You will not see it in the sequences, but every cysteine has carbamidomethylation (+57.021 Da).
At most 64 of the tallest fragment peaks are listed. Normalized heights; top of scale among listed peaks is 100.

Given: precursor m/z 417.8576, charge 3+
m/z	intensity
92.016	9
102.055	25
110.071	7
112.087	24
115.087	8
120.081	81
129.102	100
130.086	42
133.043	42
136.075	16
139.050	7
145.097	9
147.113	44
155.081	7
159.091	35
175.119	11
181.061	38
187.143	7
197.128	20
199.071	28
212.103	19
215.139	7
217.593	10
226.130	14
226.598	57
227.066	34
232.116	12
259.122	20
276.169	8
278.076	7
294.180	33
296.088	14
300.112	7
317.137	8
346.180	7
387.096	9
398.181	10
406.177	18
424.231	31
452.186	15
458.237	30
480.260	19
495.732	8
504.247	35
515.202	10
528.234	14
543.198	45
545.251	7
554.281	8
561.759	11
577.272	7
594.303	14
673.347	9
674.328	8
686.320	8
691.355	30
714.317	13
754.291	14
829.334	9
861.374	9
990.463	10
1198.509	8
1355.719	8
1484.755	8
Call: EDCRPNWFK
Est. probability: 99%
Not ruled out: none in contention
Modifications: only the fixed ones
Chemical formula: C55H78N16O16S
Matched intensity: 63%
Backbone bonds with an ion: 8 of 8
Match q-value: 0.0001
Species: Sordaria macrospora
Observed mass: 1250.551 Da
Assignments:
129.102	y1-H2O
120.081	immonium F
543.198	b4-H2O
147.113	y1
130.086	y1-NH3
133.043	immonium C(cam)
159.091	immonium W
504.247	y7++
227.066	b2-H2O
294.180	y2
424.231	y6++
691.355	y5
102.055	a1
112.087	immonium R-NH3
212.103	int. PN
480.260	y3
594.303	y4
754.291	b6-H2O
528.234	int. CRPN
561.759	y8++
990.463	y7-NH3
398.181	int. PNW
387.096	b3-H2O
554.281	int. RPNW
317.137	int. CR
276.169	y2-H2O
674.328	y5-NH3
495.732	y7-NH3++
346.180	y5++
577.272	y4-NH3
545.251	int. PNWF

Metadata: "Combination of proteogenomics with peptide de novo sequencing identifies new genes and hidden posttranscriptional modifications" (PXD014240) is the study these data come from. Source organism: Sordaria macrospora. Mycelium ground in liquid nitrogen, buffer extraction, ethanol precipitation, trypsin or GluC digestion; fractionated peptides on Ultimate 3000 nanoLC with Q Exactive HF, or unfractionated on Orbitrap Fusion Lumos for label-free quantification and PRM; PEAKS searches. Conditions of this sample: strain: R19027 (wild type); genotype: wild type; genome: PRJNA391581; material: mycelium; time: 7 days; medium: BMM liquid medium; method: trypsin digestion, pH 8. The proteins had been digested by trypsin.